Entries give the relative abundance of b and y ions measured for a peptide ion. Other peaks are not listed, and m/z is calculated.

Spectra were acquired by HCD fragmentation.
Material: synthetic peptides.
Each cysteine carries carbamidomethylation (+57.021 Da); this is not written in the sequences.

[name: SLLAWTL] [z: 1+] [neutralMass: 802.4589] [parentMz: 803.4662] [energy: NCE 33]
"m/z","norm. int.","Ion"
"201.123","440","b2"
"233.150","170","y2"
"314.207","999","b3"
"385.245","509","b4"
"419.229","100","y3"
"571.324","130","b5"
"672.372","80","b6"
//

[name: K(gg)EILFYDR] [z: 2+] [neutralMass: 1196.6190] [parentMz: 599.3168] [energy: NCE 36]
"m/z","norm. int.","Ion"
"175.119","400","y1"
"290.146","70","y2"
"372.188","120","b2"
"453.209","240","y3"
"485.272","150","b3"
"598.356","20","b4"
"600.278","529","y4"
"713.362","739","y5"
"745.424","10","b5"
"826.446","999","y6"
"955.488","480","y7"
//

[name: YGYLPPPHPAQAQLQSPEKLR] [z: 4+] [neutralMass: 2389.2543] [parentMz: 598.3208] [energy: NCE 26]
"m/z","norm. int.","Ion"
"175.119","10","y1"
"221.092","70","b2"
"321.700","10","y5++"
"384.155","270","b3"
"463.232","20","b8++"
"485.788","10","y8++"
"489.276","10","y13+++"
"497.239","40","b4"
"534.962","10","y14+++"
"567.313","50","y15+++"
"599.664","210","y16+++"
"632.015","999","y17+++"
"642.393","30","y5"
"649.365","10","y11++"
"669.709","80","y18+++"
"729.425","30","y6"
"733.410","70","y13++"
"743.071","30","y20+++"
"767.396","20","b14++"
"850.466","70","y15++"
"857.484","20","y7"
"898.992","70","y16++"
"947.518","70","y17++"
"970.568","10","y8"
//

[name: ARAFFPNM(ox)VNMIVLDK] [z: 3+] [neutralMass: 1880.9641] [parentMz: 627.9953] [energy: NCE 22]
"m/z","norm. int.","Ion"
"147.113","60","y1"
"262.140","110","y2"
"345.690","80","b6++"
"375.224","180","y3"
"402.711","170","b7++"
"416.733","50","y7++"
"446.251","60","b4"
"466.268","40","y8++"
"474.292","190","y4"
"476.229","999","b8++"
"525.763","180","b9++"
"539.785","140","y9++"
"582.785","110","b10++"
"587.376","180","y5"
"593.319","749","b5"
"645.333","519","y11++"
"648.305","180","b11++"
"704.847","120","b12++"
"718.417","200","y6"
"718.867","60","y12++"
"754.381","120","b13++"
"804.415","230","b7"
"832.460","779","y7"
"931.528","410","y8"
"951.451","170","b8"
"1050.519","20","b9"
"1078.563","80","y9"
"1164.562","20","b10"
"1192.606","20","y10"
//

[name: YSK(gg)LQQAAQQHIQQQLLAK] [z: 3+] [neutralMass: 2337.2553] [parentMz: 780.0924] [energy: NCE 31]
"m/z","norm. int.","Ion"
"147.113","300","y1"
"218.150","410","y2"
"251.103","90","b2"
"331.234","230","y3"
"444.318","120","y4"
"493.241","440","b3"
"539.822","150","y9++"
"572.377","100","y5"
"606.325","210","b4"
"667.881","70","y11++"
"699.350","70","b11++"
"700.435","90","y6"
"703.399","340","y12++"
"734.383","110","b5"
"738.918","450","y13++"
"802.947","340","y14++"
"819.921","100","b13++"
"828.494","450","y7"
"866.976","519","y15++"
"883.950","90","b14++"
"923.518","999","y16++"
"933.479","90","b7"
"941.578","290","y8"
"947.980","150","b15++"
"1004.516","180","b8"
"1044.587","170","y17++"
"1078.637","330","y9"
"1088.103","120","y18++"
"1260.633","60","b10"
"1334.754","100","y11"
"1405.791","110","y12"
"1476.828","110","y13"
//

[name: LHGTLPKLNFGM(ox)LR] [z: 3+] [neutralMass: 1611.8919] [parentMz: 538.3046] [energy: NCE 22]
"m/z","norm. int.","Ion"
"251.150","437","b2"
"546.305","125","y9++"
"681.882","999","y12++"
//

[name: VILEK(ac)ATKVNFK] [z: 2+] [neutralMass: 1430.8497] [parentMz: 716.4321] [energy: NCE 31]
"m/z","norm. int.","Ion"
"147.113","230","y1"
"213.160","679","b2"
"294.181","180","y2"
"326.244","200","b3"
"408.224","220","y3"
"455.286","110","b4"
"489.293","230","y8++"
"507.293","190","y4"
"553.814","230","y9++"
"610.356","999","y10++"
"635.388","70","y5"
"666.898","290","y11++"
"696.429","40","b6"
"736.435","300","y6"
"807.472","460","y7"
"977.578","400","y8"
"1024.640","50","b9"
"1106.620","430","y9"
"1138.683","50","b10"
"1219.704","569","y10"
//

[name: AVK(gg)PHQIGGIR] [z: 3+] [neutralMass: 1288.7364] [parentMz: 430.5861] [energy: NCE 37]
"m/z","norm. int.","Ion"
"171.113","120","b2"
"175.119","270","y1"
"288.203","20","y2"
"345.224","40","y3"
"390.727","669","y7++"
"402.246","609","y4"
"413.251","80","b3"
"439.254","320","y8++"
"515.330","719","y5"
"560.323","50","y9++"
"643.389","999","y6"
"780.448","470","y7"
"877.500","599","y8"
//

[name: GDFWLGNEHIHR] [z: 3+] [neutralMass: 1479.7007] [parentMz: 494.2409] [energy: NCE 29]
"m/z","norm. int.","Ion"
"173.056","50","b2"
"175.119","120","y1"
"281.664","40","y4++"
"312.178","140","y2"
"320.124","60","b3"
"346.185","10","y5++"
"403.207","60","y6++"
"425.262","90","y3"
"431.718","639","y7++"
"488.260","999","y8++"
"506.203","40","b4"
"562.321","90","y4"
"581.299","430","y9++"
"619.287","20","b5"
"654.833","100","y10++"
"691.363","30","y5"
"805.406","20","y6"
"862.428","160","y7"
"975.512","50","y8"
//

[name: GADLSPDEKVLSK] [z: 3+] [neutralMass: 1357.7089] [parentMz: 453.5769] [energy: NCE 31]
"m/z","norm. int.","Ion"
"129.066","450","b2"
"147.113","90","y1"
"234.145","200","y2"
"244.093","300","b3"
"347.229","100","y3"
"352.221","40","y6++"
"446.297","90","y4"
"458.261","999","y8++"
"501.777","799","y9++"
"558.319","100","y10++"
"574.392","40","y5"
"615.832","120","y11++"
"703.435","150","y6"
"818.462","230","y7"
"915.515","470","y8"
"1002.547","180","y9"
//

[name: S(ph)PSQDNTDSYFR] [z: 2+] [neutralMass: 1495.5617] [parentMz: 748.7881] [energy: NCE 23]
"m/z","norm. int.","Ion"
"175.119","140","y1"
"265.058","260","b2"
"322.187","220","y2"
"352.090","140","b3"
"480.149","120","b4"
"485.251","130","y3"
"572.283","330","y4"
"573.247","280","y9++"
"616.763","500","y10++"
"665.289","210","y11++"
"687.310","140","y5"
"788.357","230","y6"
"810.267","60","b7"
"902.400","430","y7"
"1017.427","999","y8"
"1145.486","679","y9"
"1232.518","100","y10"
//

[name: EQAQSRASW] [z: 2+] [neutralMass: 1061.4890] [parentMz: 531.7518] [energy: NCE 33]
"m/z","norm. int.","Ion"
"205.097","230","y1"
"258.108","150","b2"
"292.129","150","y2"
"329.146","30","b3"
"367.683","20","y6++"
"403.201","20","y7++"
"519.267","120","y4"
"606.299","659","y5"
"700.337","30","b6"
"734.358","430","y6"
"771.374","50","b7"
"805.395","999","y7"
"858.406","70","b8"
"933.454","20","y8"
//